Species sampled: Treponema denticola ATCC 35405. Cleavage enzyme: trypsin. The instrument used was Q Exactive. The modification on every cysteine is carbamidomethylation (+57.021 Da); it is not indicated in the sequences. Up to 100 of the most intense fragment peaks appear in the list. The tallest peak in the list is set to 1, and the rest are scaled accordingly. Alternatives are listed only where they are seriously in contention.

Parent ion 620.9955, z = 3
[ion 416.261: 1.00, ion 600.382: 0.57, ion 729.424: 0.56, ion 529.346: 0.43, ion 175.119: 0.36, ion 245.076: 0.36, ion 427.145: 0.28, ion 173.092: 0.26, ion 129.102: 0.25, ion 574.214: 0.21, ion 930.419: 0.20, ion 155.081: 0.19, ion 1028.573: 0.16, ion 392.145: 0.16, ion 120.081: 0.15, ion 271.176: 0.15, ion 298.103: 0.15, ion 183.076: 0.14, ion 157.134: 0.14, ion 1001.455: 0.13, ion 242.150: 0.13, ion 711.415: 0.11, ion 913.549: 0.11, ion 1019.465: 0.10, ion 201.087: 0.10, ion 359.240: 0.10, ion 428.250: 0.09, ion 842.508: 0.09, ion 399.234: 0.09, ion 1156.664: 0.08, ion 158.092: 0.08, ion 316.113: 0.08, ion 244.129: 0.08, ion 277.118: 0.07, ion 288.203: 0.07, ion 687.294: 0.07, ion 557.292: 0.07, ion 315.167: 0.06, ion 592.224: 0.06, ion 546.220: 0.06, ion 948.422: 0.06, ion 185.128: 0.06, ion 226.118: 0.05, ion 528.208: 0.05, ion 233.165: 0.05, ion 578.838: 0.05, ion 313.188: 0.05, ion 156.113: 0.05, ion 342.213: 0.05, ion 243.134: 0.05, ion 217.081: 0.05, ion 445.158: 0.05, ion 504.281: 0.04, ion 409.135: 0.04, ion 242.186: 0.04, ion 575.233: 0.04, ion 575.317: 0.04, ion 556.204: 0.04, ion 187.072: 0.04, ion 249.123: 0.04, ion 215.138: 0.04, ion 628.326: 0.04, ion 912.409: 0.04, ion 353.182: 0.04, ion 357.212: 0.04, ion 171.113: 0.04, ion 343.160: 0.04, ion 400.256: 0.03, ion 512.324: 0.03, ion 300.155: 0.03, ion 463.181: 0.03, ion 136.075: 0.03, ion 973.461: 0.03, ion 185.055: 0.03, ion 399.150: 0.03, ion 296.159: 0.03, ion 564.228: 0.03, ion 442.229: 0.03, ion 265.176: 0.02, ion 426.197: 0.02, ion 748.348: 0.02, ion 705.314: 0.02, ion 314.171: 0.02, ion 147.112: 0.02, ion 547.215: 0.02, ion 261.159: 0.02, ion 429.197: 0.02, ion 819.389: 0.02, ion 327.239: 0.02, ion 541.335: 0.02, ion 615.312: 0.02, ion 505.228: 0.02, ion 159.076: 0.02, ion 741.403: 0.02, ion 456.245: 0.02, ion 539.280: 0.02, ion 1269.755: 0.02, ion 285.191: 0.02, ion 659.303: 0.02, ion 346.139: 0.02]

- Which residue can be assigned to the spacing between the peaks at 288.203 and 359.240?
  Here the gap is 71.037, a match for alanine (A) with its residue mass of 71.037.

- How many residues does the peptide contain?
  17 amino acid residues.

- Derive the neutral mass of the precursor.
  Multiplying (m/z − 1.00728) by 3 gives a neutral mass of 1859.965 Da.

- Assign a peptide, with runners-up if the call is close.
  EADEFIKDAIEALGAIR (secure, 99%)

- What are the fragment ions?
  120.081 = imm F, 157.134 = int(AI-CO), 158.092 = y1-NH3, 159.076 = int(AD-CO), 171.113 = int(LG), 173.092 = a2, 175.119 = y1, 183.076 = b2-H2O, 185.128 = int(AI), 187.072 = int(AD), 201.087 = b2, 215.138 = int(IE-CO), 217.081 = int(DE-CO), 233.165 = int(FI-CO), 242.150 = int(ALG), 242.186 = int(IK), 243.134 = int(IE), 244.129 = int(KD), 245.076 = int(DE), 249.123 = int(EF-CO), 261.159 = int(FI), 265.176 = y5^2, 271.176 = y2-NH3, 277.118 = int(EF), 288.203 = y2, 296.159 = int(AIE-H2O), 298.103 = b3-H2O, 300.155 = int(DAI), 313.188 = int(ALGA), 314.171 = int(AIE), 315.167 = int(KDA), 316.113 = b3, 342.213 = y3-NH3, 357.212 = int(IKD), 359.240 = y3, 392.145 = int(DEF), 399.234 = y4-NH3, 416.261 = y4, 427.145 = b4-H2O, 428.250 = int(IKDA), 429.197 = int(DAIE), 445.158 = b4, 463.181 = int(ADEF), 504.281 = int(FIKD), 505.228 = int(DEFI), 512.324 = y5-NH3, 529.346 = y5, 564.228 = a5, 574.214 = b5-H2O, 578.838 = y11^2, 592.224 = b5, 600.382 = y6, 687.294 = b6-H2O, 705.314 = b6, 711.415 = y7-H2O, 729.424 = y7, 842.508 = y8, 913.549 = y9, 930.419 = b8-H2O, 948.422 = b8, 1001.455 = b9-H2O, 1019.465 = b9, 1028.573 = y10, 1156.664 = y11, 1269.755 = y12

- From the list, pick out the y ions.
  y1, y2, y3, y4, y5, y6, y7, y8, y9, y10, y11 and y12.

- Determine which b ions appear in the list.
  b2, b3, b4, b5, b6, b8 and b9.